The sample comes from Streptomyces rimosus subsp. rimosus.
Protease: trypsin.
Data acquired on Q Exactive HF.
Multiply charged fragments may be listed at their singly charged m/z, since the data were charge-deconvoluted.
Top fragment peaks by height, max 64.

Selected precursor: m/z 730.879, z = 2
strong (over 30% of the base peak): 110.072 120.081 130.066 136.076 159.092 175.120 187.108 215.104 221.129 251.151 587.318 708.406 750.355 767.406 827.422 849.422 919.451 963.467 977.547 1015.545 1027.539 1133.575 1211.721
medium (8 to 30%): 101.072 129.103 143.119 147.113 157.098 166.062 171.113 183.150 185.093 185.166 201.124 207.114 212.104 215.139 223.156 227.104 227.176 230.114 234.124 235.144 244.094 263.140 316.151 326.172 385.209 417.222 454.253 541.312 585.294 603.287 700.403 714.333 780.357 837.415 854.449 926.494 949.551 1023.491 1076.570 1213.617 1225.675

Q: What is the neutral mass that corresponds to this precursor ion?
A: First m/z − 1.00728, then × 2: 1459.743 Da.

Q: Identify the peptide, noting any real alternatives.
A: DVLGLNVFADNQR
Confidence: 99%
Other contenders: none found

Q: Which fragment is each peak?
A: imm. Q (101.072), imm. F (120.081), y1 (175.120), a2 (187.108), b2 (215.104), b4 (385.209), y3 (417.222), y5 (603.287), y6 (750.355), y7 (849.422), y8 (963.467), y10 (1133.575)

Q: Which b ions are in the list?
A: b2 and b4.